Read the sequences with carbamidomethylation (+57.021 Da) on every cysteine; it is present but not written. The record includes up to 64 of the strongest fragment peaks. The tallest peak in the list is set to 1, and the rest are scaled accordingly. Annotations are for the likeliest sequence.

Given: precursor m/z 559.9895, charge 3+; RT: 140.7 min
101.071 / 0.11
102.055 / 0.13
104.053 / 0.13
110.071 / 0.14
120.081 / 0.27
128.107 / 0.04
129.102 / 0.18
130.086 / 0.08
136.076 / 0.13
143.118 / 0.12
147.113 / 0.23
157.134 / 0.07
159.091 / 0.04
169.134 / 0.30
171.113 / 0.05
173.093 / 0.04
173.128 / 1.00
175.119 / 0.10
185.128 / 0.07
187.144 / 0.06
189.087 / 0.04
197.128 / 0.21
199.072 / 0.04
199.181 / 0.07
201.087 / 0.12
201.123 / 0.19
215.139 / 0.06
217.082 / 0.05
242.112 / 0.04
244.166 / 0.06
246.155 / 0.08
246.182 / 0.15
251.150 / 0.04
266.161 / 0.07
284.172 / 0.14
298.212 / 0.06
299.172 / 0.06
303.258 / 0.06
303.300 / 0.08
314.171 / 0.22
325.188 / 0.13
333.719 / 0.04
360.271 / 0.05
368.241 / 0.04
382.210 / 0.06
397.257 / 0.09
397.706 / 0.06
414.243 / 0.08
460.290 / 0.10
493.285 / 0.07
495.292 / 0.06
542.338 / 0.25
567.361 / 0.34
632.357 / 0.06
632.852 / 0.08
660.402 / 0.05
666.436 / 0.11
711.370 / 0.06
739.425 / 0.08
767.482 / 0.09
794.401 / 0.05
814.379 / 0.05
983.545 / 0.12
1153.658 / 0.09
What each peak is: y1 +K = 147.11 | y2 +H = 284.17 | y3 +L = 397.26 | y5 +GI = 567.36 | y6 +V = 666.44 | y6(2+) = 333.72 | y7 +T = 767.48 | y9 +SE = 983.55 | y11 +GL = 1153.66 | y14(2+) +PVQ = 739.43 | y14(3+) = 493.29 | b2 +SL = 201.12 | y1-18 = 129.10 | y1-17 = 130.09 | y2-18 = 266.16 | y12-18(2+) = 632.36 | y12-17(2+) = 632.85 | a2 = 173.13 | internal-QGL = 299.17 | internal-PVQ = 325.19 | internal-PVQG = 382.21 | internal-PVQGL = 495.29 | imm(Q) = 101.07 | imm(E) = 102.06 | imm(H) = 110.07
Best match: SLPVQGLSETVGILHK
Conf.: almost certain
Intensity explained: 51%
Observed mass: 1676.947 Da

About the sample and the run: The sample comes from Homo sapiens. Experimental condition: material: brain tissue; clinical group: control. Digestion was done with trypsin. Which instrument and fragmentation? Q Exactive HF and HCD.